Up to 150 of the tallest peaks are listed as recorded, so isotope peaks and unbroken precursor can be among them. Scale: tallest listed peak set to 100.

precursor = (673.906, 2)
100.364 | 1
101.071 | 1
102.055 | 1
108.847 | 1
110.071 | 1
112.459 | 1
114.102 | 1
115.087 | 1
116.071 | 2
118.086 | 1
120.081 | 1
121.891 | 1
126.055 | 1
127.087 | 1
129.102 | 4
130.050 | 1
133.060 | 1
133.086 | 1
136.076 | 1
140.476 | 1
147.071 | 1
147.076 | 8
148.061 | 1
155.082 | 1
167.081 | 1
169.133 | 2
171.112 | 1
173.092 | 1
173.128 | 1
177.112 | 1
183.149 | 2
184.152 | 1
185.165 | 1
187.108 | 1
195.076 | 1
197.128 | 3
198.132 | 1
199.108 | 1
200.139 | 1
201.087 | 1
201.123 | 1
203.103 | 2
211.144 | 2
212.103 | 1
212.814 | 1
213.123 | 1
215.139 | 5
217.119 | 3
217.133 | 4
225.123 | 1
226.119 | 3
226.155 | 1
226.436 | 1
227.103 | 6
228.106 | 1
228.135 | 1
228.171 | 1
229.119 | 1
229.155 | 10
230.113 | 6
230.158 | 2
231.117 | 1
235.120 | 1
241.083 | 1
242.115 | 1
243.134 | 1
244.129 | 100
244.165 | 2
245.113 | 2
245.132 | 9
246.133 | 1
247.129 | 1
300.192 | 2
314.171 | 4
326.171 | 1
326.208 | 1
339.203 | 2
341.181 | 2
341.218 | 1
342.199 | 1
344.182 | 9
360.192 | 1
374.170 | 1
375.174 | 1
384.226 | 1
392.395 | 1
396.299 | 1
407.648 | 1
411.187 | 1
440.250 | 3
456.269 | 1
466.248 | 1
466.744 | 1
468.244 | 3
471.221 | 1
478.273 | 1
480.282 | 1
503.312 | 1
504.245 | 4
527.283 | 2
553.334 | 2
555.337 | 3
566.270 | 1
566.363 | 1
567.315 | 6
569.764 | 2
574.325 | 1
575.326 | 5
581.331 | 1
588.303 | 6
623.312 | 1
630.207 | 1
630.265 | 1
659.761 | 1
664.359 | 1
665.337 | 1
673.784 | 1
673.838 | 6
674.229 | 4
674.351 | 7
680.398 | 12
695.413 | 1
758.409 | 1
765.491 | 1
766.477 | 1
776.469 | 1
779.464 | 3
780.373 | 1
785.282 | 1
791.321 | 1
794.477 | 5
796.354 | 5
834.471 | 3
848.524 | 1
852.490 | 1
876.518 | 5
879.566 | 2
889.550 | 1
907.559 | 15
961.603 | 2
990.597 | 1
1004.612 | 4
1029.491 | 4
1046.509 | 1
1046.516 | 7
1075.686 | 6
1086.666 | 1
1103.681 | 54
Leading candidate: no confident match
Precursor neutral mass: 1345.797 Da

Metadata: Biological source: Exaiptasia diaphana. Experimental condition: material: whole anemones; extract: TiO2 phosphopeptide enrichment after high pH fractionation. Enzymatic digestion was performed using trypsin. These are deconvoluted peaks, so an ion of higher charge, the precursor included, can appear at its 1+ m/z.